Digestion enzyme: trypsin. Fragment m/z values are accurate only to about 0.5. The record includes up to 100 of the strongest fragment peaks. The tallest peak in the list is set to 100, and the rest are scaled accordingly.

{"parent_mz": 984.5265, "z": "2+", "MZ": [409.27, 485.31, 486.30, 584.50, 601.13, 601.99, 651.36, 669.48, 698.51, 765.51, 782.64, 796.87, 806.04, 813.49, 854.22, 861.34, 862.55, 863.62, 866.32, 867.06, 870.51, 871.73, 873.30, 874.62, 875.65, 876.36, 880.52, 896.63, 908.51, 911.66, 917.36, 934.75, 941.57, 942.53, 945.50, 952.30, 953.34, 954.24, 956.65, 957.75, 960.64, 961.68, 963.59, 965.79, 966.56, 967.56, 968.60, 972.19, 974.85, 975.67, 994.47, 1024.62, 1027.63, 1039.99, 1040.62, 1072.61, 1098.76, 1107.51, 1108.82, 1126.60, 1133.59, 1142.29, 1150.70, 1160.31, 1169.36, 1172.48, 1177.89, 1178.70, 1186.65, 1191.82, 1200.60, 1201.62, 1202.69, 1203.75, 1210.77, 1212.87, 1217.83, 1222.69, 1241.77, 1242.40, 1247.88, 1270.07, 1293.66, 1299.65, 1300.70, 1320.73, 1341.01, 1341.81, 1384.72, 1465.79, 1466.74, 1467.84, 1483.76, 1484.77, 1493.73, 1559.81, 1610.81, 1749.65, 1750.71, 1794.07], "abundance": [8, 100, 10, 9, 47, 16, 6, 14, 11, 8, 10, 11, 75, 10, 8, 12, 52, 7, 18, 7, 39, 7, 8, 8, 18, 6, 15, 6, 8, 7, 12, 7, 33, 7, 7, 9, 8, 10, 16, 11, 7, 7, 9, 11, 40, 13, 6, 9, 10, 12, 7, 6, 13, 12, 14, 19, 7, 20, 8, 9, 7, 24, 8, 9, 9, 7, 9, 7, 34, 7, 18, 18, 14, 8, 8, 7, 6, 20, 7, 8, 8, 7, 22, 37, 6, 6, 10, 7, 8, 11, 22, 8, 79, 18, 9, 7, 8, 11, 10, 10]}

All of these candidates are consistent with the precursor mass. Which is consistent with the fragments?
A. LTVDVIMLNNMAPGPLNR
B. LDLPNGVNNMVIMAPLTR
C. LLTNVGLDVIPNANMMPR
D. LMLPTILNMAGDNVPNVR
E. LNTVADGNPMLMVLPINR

D

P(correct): 99%
Labelled peaks: 485.31 y4, 1483.76 b14, 806.04 y15²⁺, 862.55 y16²⁺, 870.51 y8, 1299.65 y12, 1186.65 y11, 941.57 y9, 1466.74 b14-NH3, 1072.61 y10, 1484.77 b14+i, 669.48 b6, 1027.63 b9, 975.67 precursor-H2O²⁺, 1465.79 b14-H2O, 698.51 y6, 813.49 y7, 1794.07 b17, 486.30 y4+i, 782.64 b7, 584.50 y5, 1384.72 b13, 1610.81 y15, 1467.84 b14-NH3+i, 1098.76 b10, 942.53 y9+i, 1300.70 y12+i, 651.36 b6-H2O, 896.63 b8